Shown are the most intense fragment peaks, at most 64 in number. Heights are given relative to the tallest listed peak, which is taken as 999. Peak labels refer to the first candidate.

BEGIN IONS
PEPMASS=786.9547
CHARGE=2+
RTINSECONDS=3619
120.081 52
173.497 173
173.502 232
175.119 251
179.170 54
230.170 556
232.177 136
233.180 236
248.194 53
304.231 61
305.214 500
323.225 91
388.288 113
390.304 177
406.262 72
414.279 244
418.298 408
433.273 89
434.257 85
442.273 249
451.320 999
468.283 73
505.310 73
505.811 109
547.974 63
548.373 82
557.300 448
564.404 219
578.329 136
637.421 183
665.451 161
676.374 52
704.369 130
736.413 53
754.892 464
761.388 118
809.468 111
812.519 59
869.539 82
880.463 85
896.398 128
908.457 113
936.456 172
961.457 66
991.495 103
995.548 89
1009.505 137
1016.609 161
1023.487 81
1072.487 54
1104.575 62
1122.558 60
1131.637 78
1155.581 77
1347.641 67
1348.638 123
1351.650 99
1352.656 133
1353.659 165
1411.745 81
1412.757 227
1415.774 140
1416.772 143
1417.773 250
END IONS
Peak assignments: 451.320 y1 | 564.404 y2 | 665.451 y3 | 812.519 y4 | 869.539 y5 | 1016.609 y6 | 1131.637 y7 | 442.273 b1 | 557.300 b2 | 704.369 b3 | 761.388 b4 | 908.457 b5 | 1009.505 b6 | 991.495 b6-H2O | 1104.575 b7-H2O | 414.279 a1 | 676.374 a3 | 880.463 a5 | 120.081 immonium F | 305.214 whole tag
Shortlist:
1. (tmtpro)-HDFGFTIK(tmtpro) (confidence 99%)
Mods: a TMTpro tag on the N-terminus and a TMTpro tag on K8
Intensity explained: 39%
Bond coverage: 7 of 7
Neutral mass: 1571.895 Da

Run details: Organism: Rattus norvegicus. Sample details: material: whole brain. The enzyme used for digestion was trypsin. Spectra from Orbitrap Fusion, fragmentation method HCD.